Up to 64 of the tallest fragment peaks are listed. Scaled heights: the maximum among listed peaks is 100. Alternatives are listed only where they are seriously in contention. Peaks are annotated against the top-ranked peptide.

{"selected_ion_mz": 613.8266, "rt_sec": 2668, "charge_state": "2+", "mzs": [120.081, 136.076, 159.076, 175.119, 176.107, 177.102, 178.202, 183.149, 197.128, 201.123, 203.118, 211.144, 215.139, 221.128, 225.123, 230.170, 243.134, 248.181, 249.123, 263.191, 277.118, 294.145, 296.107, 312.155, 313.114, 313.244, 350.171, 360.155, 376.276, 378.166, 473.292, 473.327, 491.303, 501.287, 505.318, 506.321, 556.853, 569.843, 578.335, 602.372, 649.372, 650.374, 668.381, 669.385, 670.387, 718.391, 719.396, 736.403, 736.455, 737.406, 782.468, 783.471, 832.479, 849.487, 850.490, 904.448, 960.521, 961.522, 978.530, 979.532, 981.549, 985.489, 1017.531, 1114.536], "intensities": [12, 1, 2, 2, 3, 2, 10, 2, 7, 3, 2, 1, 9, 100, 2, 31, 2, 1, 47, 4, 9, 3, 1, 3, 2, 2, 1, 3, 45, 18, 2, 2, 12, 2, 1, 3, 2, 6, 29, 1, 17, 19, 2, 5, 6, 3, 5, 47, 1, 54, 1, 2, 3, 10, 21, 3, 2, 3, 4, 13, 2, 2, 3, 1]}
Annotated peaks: {"imm(F)": 120.081, "internal-SA": 159.076, "internal-IS": 201.123, "internal-EI-CO": 215.139, "a2": 221.128, "internal-EI-H2O": 225.123, "tag ion": 230.170, "internal-EI": 243.134, "b2": 249.123, "internal-FE": 277.118, "a3": 350.171, "b3-H2O": 360.155, "y1": 376.276, "b3": 378.166, "y2-H2O": 473.292, "y2": 491.303, "y3": 578.335, "y4": 649.372, "y5-H2O": 718.391, "y5": 736.403, "y6": 849.487, "y7-H2O": 960.521, "y7": 978.530}
Shortlist:
1. TFEISASDK(tmt) [near certain, 99%]
Modified residues: a TMT 6/10/11-plex tag on K9
Calculated mass: 1225.6393 Da
Intensity explained: 66%
Protein: Switch-associated protein 70 (Swap70, Q6A028)
Residues: 283-291
Species: Mus musculus
Precursor neutral mass: 1225.639 Da

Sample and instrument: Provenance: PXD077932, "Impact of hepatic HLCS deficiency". The specimen is from Mus musculus. The sample: run type: fraction series; material: liver; genotype: Hlcs floxed; time: 24 h fasted; tmt mix: eGFP-injected control and iCre-injected Hlcs liver knockout; fraction: 24. The proteins were cleaved with trypsin. MS instrument: Orbitrap Fusion Lumos | fragmentation: HCD.